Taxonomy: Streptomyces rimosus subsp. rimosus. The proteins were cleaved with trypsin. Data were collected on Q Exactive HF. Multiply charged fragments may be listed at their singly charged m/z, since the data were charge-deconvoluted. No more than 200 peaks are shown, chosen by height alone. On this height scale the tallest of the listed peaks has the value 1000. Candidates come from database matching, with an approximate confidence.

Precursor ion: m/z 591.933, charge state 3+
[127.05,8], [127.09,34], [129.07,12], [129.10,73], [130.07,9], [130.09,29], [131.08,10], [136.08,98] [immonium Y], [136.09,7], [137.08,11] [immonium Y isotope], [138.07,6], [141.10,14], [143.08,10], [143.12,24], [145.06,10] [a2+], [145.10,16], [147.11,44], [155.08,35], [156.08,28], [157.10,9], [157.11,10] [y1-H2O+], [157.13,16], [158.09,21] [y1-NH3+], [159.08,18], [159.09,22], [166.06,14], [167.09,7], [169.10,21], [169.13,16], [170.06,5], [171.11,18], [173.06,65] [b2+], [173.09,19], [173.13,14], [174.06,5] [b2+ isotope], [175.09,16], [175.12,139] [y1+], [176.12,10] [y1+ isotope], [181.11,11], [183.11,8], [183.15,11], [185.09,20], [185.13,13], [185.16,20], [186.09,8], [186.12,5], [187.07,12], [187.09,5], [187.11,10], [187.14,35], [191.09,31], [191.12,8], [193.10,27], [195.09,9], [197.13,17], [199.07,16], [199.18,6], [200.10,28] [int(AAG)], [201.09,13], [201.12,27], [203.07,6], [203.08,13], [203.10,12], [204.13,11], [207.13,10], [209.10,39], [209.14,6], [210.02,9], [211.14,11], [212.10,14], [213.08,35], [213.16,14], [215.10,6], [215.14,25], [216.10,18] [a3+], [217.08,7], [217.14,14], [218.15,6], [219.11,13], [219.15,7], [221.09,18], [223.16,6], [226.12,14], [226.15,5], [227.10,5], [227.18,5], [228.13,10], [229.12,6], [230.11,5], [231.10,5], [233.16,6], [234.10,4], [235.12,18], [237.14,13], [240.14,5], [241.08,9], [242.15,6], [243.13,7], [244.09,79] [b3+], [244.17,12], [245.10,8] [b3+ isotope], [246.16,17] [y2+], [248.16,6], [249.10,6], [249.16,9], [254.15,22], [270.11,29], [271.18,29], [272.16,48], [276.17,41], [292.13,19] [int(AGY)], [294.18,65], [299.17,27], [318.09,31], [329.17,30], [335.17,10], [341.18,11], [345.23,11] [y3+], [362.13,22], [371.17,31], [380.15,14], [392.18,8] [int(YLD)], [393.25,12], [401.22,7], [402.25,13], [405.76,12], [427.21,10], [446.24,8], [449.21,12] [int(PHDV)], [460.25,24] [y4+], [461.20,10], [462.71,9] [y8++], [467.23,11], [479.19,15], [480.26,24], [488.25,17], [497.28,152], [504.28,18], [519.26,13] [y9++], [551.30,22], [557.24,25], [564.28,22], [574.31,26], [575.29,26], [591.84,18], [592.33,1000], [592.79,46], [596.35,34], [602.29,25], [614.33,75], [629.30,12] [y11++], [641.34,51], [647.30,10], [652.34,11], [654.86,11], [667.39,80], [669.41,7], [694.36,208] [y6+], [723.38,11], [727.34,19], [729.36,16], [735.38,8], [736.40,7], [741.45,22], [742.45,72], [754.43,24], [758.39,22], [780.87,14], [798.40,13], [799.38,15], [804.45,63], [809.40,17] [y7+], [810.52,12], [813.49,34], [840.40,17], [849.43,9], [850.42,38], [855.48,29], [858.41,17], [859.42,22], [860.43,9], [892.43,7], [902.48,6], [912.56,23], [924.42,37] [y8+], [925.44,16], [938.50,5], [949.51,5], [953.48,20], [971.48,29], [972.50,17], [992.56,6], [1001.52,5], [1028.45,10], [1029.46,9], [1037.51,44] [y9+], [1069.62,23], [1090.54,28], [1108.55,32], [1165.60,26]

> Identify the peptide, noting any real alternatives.
* DGAMAAGYLDDPHDVAR | 99%

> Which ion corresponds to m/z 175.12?
Ion y1+ is the peak at m/z 175.12: the last residue (R), charge 1+.